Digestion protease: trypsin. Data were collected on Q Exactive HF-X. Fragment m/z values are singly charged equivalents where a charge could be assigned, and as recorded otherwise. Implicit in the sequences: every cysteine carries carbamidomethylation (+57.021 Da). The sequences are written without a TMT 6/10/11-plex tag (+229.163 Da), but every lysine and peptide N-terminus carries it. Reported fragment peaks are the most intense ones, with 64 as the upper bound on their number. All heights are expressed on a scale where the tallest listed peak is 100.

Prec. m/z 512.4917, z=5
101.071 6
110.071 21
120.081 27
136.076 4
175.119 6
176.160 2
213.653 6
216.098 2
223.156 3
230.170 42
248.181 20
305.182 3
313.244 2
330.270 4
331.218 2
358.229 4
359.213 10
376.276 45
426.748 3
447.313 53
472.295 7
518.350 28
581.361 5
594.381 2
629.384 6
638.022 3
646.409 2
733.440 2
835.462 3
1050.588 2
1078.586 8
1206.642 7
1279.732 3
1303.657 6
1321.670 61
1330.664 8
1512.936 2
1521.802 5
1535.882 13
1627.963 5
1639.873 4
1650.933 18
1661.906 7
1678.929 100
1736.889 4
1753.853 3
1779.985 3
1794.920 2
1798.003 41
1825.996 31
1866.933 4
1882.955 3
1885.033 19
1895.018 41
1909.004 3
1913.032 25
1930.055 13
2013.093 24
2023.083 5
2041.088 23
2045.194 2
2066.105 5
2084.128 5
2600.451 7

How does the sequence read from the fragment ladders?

Precursor: m/z 512.4917; charge: 5+; neutral mass: 2557.422 Da.

Reading the y ions from the C-terminus, with water plus a proton (19.018) as the start:
y1 376.276: +357.258 = K(+229.16)
y2 447.313: +71.037 = A
y3 518.350: +71.037 = A
y4 646.409: +128.059 = Q
y5 733.440: +87.031 = S
Subtracting the last y ion from MH+: 1824.99 = a gap, not read here

Here is the b series, read from the N-terminus and starting from a proton (1.007):
b1 359.213: +358.206 = E with the terminal +229.16
b2 472.295: +113.082 = L/I
b(n) 1078.586: +606.291 = a gap, not read here
b(n) 1206.642: +128.056 = Q
b(n) 1321.670: +115.028 = D
b(n) 1678.929: +357.259 = K(+229.16)
b(n) 1825.996: +147.067 = F
b(n) 1913.032: +87.036 = S
b(n) 2041.088: +128.056 = Q
From the final b ion to the full peptide (MH+, water subtracted): 499.33 = a gap, not read here

These steps get as far as EL<606.291>QDKFSQAAK, leaving the gaps open. L is written for L/I.

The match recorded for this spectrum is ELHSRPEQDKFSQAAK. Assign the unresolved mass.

The gap of 606.291 is HSRPE, calculated 606.287.
Its calculated mass is 2557.422 Da, and the precursor gives 2557.422.

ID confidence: 99%
What each peak is: immonium Q (101.07), immonium H (110.07), immonium F (120.08), int(SQ) (216.10), intact tag (230.17), b3++ (305.18), a1 (331.22), b1 (359.21), y1 (376.28), b5++ (426.75), y2 (447.31), b2 (472.30), y3 (518.35), a3 (581.36), y4-NH3 (629.38), y4 (646.41), y5 (733.44), b5-NH3 (835.46), a7 (1050.59), b7 (1078.59), b8 (1206.64), b9-H2O (1303.66), b9 (1321.67), a10 (1650.93), b10-NH3 (1661.91), b10 (1678.93), a11 (1798.00), b11 (1826.00), a12 (1885.03), b12-H2O (1895.02), b12 (1913.03), a13 (2013.09), b13-H2O (2023.08), b13 (2041.09)